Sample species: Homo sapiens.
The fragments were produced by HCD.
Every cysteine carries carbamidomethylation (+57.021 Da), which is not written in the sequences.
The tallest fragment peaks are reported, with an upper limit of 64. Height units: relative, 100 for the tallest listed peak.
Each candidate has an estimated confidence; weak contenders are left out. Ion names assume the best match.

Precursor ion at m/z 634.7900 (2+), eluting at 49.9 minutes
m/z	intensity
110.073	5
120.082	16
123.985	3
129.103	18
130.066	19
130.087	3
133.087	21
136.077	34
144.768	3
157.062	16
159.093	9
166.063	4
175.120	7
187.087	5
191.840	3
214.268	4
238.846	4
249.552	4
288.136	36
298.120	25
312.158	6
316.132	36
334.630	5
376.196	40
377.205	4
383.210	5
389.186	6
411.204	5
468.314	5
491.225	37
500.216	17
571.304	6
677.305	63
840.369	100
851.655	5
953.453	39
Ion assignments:
m/z 136.077: imm(Y)
m/z 159.093: imm(W)
m/z 175.120: y1
m/z 288.136: a2
m/z 298.120: b2-H2O
m/z 316.132: b2
m/z 376.196: y3
m/z 411.204: b3-H2O
m/z 491.225: y4
m/z 677.305: y5
m/z 840.369: y6
m/z 953.453: y7
Matches: {"EWIYWDSNR": 0.90}
Matched intensity: 70%
Bond coverage: 6 of 8
Source protein: PHD finger protein 20-like protein 1 (PHF20L1, A8MW92)
Taxon: Homo sapiens
Residues whose order the peaks leave open: E1-W2, S7-N8